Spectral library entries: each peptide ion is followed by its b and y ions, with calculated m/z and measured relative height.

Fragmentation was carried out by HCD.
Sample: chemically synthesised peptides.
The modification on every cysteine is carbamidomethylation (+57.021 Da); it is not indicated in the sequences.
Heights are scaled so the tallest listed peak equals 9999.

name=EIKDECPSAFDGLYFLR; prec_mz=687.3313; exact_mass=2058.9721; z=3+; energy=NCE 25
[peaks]
175.119 : 1300 = y1
243.134 : 900 = b2
288.203 : 1300 = y2
299.671 : 400 = y4^2+
356.213 : 300 = y5^2+
371.229 : 100 = b3
384.724 : 100 = y6^2+
388.168 : 300 = b6^2+
435.271 : 4299 = y3
436.695 : 400 = b7^2+
442.237 : 200 = y7^2+
480.211 : 1200 = b8^2+
486.256 : 200 = b4
515.729 : 1200 = b9^2+
515.771 : 1600 = y8^2+
551.290 : 200 = y9^2+
589.263 : 600 = b10^2+
598.335 : 9999 = y4
615.298 : 600 = b5
643.332 : 4099 = y11^2+
646.777 : 400 = b11^2+
675.288 : 300 = b12^2+
711.419 : 1600 = y5
723.348 : 400 = y12^2+
731.830 : 400 = b13^2+
768.440 : 8598 = y6
775.329 : 2900 = b6
813.361 : 100 = b14^2+
883.467 : 8398 = y7
909.430 : 900 = y15^2+
959.414 : 500 = b8
1030.451 : 1200 = b9
1030.536 : 5698 = y8
1101.573 : 2199 = y9
1177.519 : 200 = b10
1188.605 : 700 = y10
1285.658 : 300 = y11
1292.546 : 100 = b11
1349.568 : 400 = b12
1462.652 : 100 = b13

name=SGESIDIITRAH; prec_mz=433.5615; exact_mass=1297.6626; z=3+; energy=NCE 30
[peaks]
145.061 : 5800 = b2
156.077 : 2800 = y1
227.114 : 700 = y2
242.635 : 200 = y4^2+
274.103 : 2800 = b3
299.177 : 1400 = y5^2+
355.719 : 1500 = y6^2+
361.135 : 500 = b4
383.215 : 1300 = y3
413.233 : 3000 = y7^2+
469.775 : 1200 = y8^2+
484.263 : 8598 = y4
513.291 : 1999 = y9^2+
577.812 : 600 = y10^2+
589.246 : 400 = b6
597.347 : 9999 = y5
606.323 : 900 = y11^2+
710.431 : 3999 = y6
825.458 : 8598 = y7
938.542 : 700 = y8
1025.574 : 400 = y9

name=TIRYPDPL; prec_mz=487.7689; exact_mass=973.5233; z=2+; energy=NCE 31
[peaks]
132.102 : 300 = y1
215.139 : 300 = b2
229.155 : 6899 = y2
316.182 : 100 = b5^2+
344.182 : 200 = y3
371.240 : 800 = b3
373.695 : 500 = b6^2+
534.303 : 700 = b4
746.383 : 9999 = b6
760.399 : 1300 = y6
843.436 : 400 = b7

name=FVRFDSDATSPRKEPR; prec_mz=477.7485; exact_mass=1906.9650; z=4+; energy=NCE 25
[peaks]
247.144 : 1190 = b2
272.172 : 3095 = y2
324.186 : 714 = y8^3+
333.174 : 2142 = b5^2+
347.865 : 1190 = y9^3+
376.690 : 1190 = b6^2+
386.207 : 714 = y10^3+
391.735 : 1190 = y6^2+
403.245 : 238 = b3
415.218 : 952 = y11^3+
434.203 : 3095 = b7^2+
435.251 : 3332 = y7^2+
469.722 : 952 = b8^2+
485.775 : 9999 = y8^2+
521.294 : 8568 = y9^2+
546.274 : 952 = b14^3+
550.314 : 476 = b4
554.617 : 9286 = y14^3+
578.807 : 4760 = y10^2+
587.639 : 6191 = y15^3+
622.323 : 2142 = y11^2+
665.341 : 1190 = b5
752.373 : 476 = b6
753.371 : 476 = y13^2+
867.400 : 1190 = b7
938.437 : 238 = b8

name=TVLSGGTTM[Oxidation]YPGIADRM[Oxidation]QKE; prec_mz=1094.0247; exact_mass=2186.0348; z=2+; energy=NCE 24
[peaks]
201.123 : 1911 = b2
276.155 : 735 = y2
314.207 : 588 = b3
401.239 : 588 = b4
404.214 : 441 = y3
515.282 : 441 = b6
551.249 : 441 = y4
616.330 : 1177 = b7
707.350 : 4558 = y5
786.363 : 588 = y13^2+
822.377 : 1617 = y6
836.887 : 588 = y14^2+
864.413 : 1765 = b9
865.398 : 2353 = y15^2+
893.415 : 2942 = y7
893.909 : 4118 = y16^2+
937.425 : 7206 = y17^2+
956.451 : 735 = b18^2+
993.967 : 9999 = y18^2+
1006.499 : 441 = y8
1020.498 : 5737 = b19^2+
1027.476 : 3823 = b10
1043.501 : 588 = y19^2+
1160.573 : 8529 = y10
1294.635 : 1030 = b13
1323.636 : 2059 = y11
1470.672 : 735 = y12
1480.699 : 882 = b15
1571.719 : 735 = y13

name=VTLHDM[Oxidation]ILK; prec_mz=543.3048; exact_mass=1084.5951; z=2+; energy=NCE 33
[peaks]
147.113 : 6899 = y1
201.123 : 4699 = b2
260.197 : 3300 = y2
357.168 : 1000 = b6^2+
373.281 : 600 = y3
386.705 : 9999 = y6^2+
443.247 : 5497 = y7^2+
451.266 : 1200 = b4
493.771 : 6401 = y8^2+
520.316 : 1700 = y4
566.293 : 2199 = b5
635.343 : 5200 = y5
713.329 : 5097 = b6
772.402 : 9501 = y6
826.413 : 4599 = b7
885.486 : 5000 = y7
939.497 : 900 = b8
986.534 : 1800 = y8

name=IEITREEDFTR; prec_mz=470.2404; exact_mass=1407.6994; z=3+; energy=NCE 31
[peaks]
175.119 : 700 = y1
243.134 : 1600 = b2
276.167 : 100 = y2
423.235 : 1400 = y3
476.728 : 200 = y7^2+
527.252 : 1700 = y8^2+
538.262 : 300 = y4
583.794 : 9999 = y9^2+
648.315 : 8100 = y10^2+
667.305 : 100 = y5
796.347 : 200 = y6

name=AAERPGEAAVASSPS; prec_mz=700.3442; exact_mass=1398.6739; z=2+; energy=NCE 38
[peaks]
143.081 : 200 = b2
203.103 : 9999 = y2
272.124 : 600 = b3
290.135 : 900 = y3
356.175 : 200 = b7^2+
391.693 : 900 = b8^2+
427.212 : 1500 = b9^2+
428.225 : 800 = b4
476.746 : 300 = b10^2+
711.342 : 900 = b7
782.379 : 1000 = b8
853.416 : 3701 = b9
952.485 : 1100 = b10
1023.522 : 800 = b11
1110.554 : 500 = b12
1197.586 : 1000 = b13

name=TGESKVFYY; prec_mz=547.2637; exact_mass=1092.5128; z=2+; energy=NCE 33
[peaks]
159.076 : 4899 = b2
182.081 : 9999 = y1
288.119 : 1500 = b3
345.145 : 3501 = y2
375.151 : 700 = b4
503.246 : 1100 = b5
602.314 : 2800 = b6
719.376 : 600 = y5
749.383 : 4799 = b7
806.408 : 1600 = y6
912.446 : 1400 = b8
935.451 : 500 = y7
992.472 : 900 = y8

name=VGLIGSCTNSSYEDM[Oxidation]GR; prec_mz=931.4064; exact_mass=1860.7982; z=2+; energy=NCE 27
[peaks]
157.097 : 400 = b2
175.119 : 400 = y1
232.140 : 700 = y2
270.181 : 9999 = b3
379.176 : 1899 = y3
383.265 : 1700 = b4
440.287 : 700 = b5
494.203 : 1700 = y4
527.319 : 300 = b6
623.245 : 1700 = y5
668.251 : 300 = y11^2+
687.349 : 400 = b7
711.767 : 200 = y12^2+
740.277 : 700 = y13^2+
786.309 : 1700 = y6
796.819 : 3100 = y14^2+
853.361 : 1000 = y15^2+
873.341 : 2400 = y7
881.872 : 600 = y16^2+
902.440 : 400 = b9
960.373 : 2600 = y8
989.472 : 300 = b10
1074.416 : 2099 = y9
1175.463 : 2600 = y10
1335.494 : 2400 = y11
1368.610 : 200 = b13
1422.526 : 2300 = y12
1479.547 : 7900 = y13
1483.637 : 200 = b14
1592.632 : 600 = y14

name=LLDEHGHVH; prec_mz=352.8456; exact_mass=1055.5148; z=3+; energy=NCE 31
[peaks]
156.077 : 9999 = y1
227.175 : 200 = b2
255.145 : 2099 = y2
293.646 : 2199 = y5^2+
358.167 : 500 = y6^2+
392.204 : 600 = y3
415.681 : 1400 = y7^2+
449.226 : 2600 = y4
472.223 : 500 = y8^2+
586.284 : 1000 = y5
715.327 : 200 = y6
830.354 : 500 = y7

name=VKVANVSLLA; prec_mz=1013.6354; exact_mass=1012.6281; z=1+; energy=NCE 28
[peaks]
228.171 : 600 = b2
327.239 : 500 = b3
398.276 : 500 = b4
403.255 : 100 = y4
512.319 : 2400 = b5
611.388 : 6098 = b6
616.366 : 300 = y6
687.404 : 200 = y7
698.420 : 2700 = b7
786.472 : 200 = y8
811.504 : 7499 = b8
914.567 : 200 = y9
924.588 : 9999 = b9

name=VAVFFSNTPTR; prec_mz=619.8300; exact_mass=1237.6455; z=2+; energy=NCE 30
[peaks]
171.113 : 7299 = b2
175.119 : 400 = y1
270.181 : 4399 = b3
373.219 : 1700 = y3
411.709 : 300 = y7^2+
417.250 : 500 = b4
474.267 : 800 = y4
485.243 : 400 = y8^2+
534.777 : 300 = y9^2+
564.318 : 100 = b5
588.310 : 1400 = y5
651.350 : 200 = b6
675.342 : 6401 = y6
822.410 : 9999 = y7
969.479 : 9101 = y8
1068.547 : 2600 = y9
1139.584 : 1000 = y10

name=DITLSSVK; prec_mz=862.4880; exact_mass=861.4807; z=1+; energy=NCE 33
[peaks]
147.113 : 2199 = y1
229.118 : 3798 = b2
246.181 : 1800 = y2
330.166 : 9999 = b3
333.213 : 4899 = y3
420.245 : 7597 = y4
443.250 : 3401 = b4
530.282 : 1999 = b5
533.329 : 3300 = y5
617.314 : 400 = b6
634.377 : 3601 = y6
747.461 : 1200 = y7